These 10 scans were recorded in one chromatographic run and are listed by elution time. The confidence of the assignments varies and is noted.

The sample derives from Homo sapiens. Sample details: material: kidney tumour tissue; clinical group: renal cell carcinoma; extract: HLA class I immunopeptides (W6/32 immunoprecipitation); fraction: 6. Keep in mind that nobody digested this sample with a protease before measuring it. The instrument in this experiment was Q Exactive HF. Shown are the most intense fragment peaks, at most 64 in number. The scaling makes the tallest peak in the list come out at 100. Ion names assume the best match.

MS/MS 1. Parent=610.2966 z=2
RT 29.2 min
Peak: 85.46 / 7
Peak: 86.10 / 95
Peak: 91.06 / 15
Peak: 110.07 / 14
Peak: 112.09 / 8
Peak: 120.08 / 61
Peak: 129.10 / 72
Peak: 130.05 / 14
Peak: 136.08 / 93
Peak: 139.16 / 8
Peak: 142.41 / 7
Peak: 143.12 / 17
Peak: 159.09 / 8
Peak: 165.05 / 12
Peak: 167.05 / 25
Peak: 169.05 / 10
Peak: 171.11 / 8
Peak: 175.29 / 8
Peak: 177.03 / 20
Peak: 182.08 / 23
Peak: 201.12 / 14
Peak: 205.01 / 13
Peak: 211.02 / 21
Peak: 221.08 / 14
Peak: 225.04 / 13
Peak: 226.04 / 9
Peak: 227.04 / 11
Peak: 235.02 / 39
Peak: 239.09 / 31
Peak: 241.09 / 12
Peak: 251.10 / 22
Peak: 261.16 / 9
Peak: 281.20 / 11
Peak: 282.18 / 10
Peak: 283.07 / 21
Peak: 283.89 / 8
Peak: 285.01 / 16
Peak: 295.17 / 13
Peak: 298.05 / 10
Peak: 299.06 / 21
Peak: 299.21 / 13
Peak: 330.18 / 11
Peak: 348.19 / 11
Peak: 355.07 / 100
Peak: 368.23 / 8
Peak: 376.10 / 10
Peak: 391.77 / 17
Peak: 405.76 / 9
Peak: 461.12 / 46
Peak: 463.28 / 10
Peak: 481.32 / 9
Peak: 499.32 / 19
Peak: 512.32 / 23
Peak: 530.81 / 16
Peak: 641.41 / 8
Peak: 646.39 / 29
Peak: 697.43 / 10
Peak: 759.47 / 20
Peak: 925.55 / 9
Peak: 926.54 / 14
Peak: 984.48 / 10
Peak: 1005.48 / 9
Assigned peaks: no assignments
Hits: none found

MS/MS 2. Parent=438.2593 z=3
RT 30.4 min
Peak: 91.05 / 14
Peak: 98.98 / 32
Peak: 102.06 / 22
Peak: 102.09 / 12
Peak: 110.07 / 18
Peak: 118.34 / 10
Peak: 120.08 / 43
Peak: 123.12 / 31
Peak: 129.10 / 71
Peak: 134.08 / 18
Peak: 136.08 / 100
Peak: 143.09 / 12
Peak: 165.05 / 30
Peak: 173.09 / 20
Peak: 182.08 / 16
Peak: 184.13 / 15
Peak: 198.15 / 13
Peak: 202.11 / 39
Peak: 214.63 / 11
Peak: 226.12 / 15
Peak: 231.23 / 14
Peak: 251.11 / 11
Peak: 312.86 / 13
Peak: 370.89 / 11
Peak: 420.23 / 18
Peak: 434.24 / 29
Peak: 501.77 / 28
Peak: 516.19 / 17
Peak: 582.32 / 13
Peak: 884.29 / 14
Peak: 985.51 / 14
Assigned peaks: no assignments
Hits: no reliable match

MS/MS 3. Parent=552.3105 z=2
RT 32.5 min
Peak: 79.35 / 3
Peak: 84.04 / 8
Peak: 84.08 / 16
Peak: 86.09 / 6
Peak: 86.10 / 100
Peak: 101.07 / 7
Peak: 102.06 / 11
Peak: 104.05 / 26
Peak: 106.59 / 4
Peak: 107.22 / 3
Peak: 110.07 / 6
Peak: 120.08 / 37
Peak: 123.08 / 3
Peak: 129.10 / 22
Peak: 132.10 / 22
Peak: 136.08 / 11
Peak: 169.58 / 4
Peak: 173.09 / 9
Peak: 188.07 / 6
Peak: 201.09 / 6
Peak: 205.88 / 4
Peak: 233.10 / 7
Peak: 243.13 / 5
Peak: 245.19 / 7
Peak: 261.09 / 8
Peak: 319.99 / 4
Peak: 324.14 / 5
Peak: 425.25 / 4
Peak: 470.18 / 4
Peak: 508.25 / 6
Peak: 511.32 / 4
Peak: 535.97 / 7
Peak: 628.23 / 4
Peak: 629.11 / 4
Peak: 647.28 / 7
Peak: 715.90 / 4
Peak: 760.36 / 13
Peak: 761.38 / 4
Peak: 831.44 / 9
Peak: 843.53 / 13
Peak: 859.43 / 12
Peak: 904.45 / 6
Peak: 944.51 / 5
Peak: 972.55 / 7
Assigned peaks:
84.04,immonium E-H2O
86.10,immonium L/I
102.06,immonium E
104.05,immonium M
132.10,y1
233.10,a2
245.19,y2
261.09,b2
324.14,b5(2+)
647.28,b5
760.36,b6
831.44,a7
843.53,y7
859.43,b7
Hits: {"MEETRIVIL": "80%"}

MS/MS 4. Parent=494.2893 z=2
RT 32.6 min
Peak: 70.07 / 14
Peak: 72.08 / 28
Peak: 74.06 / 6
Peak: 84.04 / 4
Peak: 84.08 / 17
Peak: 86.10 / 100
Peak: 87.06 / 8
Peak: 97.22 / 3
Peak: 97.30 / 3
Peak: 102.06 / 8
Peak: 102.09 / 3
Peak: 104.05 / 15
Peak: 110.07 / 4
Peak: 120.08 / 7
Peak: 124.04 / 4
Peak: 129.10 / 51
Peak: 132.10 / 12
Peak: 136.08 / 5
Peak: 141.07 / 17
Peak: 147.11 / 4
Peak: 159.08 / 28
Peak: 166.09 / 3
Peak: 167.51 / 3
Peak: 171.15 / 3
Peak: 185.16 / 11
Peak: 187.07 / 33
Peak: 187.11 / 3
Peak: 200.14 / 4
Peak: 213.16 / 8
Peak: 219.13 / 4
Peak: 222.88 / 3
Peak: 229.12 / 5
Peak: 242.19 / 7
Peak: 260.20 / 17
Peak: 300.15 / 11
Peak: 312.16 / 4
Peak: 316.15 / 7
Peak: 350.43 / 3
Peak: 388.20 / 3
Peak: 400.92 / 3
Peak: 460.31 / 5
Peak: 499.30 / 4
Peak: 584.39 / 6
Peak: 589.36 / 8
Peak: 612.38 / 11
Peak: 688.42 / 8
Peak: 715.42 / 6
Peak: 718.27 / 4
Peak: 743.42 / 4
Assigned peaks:
72.08,immonium V
84.04,immonium E-H2O
84.08,immonium K-NH3
86.10,immonium L/I
102.06,immonium E
132.10,y1
159.08,a2
185.16,internal-LV-CO
187.07,b2
213.16,internal-LV
229.12,internal-VE
242.19,y2-H2O
260.20,y2
300.15,b3
316.15,internal-VES
460.31,y4
589.36,y5
688.42,y6
Hits: {"GELVESLKL": "99%"}
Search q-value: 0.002

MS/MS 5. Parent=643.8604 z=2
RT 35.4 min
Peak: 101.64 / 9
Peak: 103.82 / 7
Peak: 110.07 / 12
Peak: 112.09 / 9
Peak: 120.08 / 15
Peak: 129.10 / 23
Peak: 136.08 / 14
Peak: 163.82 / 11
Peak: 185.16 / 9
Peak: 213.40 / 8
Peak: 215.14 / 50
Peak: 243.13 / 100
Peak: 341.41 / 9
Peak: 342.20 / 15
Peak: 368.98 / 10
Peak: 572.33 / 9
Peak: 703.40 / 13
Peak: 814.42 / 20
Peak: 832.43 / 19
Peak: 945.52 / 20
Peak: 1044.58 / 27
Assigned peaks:
112.09,immonium R-NH3
215.14,a2
243.13,b2
342.20,b3
572.33,y5-NH3
703.40,y6
814.42,y7-H2O
832.43,y7
945.52,y8
1044.58,y9
Hits: {"IEVIENRMAVL": "90%"}
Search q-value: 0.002

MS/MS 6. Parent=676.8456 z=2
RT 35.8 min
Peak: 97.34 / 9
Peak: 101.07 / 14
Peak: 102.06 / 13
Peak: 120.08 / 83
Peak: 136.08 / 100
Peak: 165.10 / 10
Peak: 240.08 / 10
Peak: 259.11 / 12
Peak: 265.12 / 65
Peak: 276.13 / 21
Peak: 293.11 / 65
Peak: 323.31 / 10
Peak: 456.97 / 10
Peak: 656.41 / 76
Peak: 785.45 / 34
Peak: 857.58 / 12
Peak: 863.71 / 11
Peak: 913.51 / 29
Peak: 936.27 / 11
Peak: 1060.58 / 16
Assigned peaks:
101.07,immonium Q
102.06,immonium E
120.08,immonium F
136.08,immonium Y
265.12,a2
276.13,internal-FQ
293.11,b2
656.41,y6
785.45,y7
913.51,y8
1060.58,y9
Hits: {"YEFQEPARSLL": "90%"}
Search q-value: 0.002

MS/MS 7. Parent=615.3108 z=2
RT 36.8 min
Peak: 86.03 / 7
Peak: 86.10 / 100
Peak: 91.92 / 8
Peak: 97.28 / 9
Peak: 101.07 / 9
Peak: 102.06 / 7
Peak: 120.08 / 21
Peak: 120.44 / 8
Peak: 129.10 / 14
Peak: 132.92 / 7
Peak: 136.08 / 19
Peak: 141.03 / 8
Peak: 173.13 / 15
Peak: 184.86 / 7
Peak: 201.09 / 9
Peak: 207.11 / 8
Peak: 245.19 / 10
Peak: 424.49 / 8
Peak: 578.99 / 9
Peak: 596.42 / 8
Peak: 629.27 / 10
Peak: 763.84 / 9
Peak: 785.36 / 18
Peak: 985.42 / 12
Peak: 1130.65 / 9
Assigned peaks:
86.10,immonium L/I
102.06,immonium E
120.08,immonium F
201.09,internal-AE
245.19,y2
629.27,b5
785.36,b7
985.42,b9
Hits: {"TEHFNGVAELL": "90%"}
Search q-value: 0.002

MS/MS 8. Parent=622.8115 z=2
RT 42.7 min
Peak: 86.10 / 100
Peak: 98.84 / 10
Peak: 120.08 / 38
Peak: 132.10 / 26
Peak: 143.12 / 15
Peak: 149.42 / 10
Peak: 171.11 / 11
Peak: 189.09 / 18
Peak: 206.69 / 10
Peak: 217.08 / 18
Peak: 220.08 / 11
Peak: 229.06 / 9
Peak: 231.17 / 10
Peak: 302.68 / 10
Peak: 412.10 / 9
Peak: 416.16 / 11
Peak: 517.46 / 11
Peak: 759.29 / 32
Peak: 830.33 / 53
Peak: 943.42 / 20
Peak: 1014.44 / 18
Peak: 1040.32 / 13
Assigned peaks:
86.10,immonium L/I
132.10,y1
143.12,internal-AV-CO
171.11,internal-AV
231.17,y2
759.29,b6
830.33,b7
943.42,b8
1014.44,b9
Hits: {"HEAYEEALAVL": "99%"}
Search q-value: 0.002

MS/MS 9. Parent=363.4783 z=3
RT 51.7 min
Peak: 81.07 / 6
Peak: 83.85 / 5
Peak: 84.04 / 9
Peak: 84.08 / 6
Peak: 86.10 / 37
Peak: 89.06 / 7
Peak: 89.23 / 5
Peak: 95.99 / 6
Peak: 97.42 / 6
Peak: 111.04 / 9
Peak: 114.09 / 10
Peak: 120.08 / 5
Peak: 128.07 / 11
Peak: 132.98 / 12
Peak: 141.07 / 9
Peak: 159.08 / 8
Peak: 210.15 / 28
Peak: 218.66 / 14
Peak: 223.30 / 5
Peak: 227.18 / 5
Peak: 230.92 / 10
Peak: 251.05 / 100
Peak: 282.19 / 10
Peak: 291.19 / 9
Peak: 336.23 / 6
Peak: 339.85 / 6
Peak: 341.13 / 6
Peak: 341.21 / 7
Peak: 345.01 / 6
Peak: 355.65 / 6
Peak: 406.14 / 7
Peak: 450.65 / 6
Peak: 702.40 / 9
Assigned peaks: no assignments
Hits: unassigned

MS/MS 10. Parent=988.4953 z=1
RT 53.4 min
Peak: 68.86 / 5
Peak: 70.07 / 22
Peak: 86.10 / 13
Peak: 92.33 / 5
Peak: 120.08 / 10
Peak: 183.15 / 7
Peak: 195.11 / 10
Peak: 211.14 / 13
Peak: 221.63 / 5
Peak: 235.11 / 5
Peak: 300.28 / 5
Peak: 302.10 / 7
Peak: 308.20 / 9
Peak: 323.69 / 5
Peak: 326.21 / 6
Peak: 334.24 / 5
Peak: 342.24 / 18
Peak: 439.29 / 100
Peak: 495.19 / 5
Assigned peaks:
70.07,immonium P
86.10,immonium L/I
120.08,immonium F
183.15,internal-PI-CO
195.11,internal-PP
211.14,internal-PI
302.10,b3
308.20,internal-PPI
342.24,y3
439.29,y4
Hits: {"GEDFTPPIL": "90%"}
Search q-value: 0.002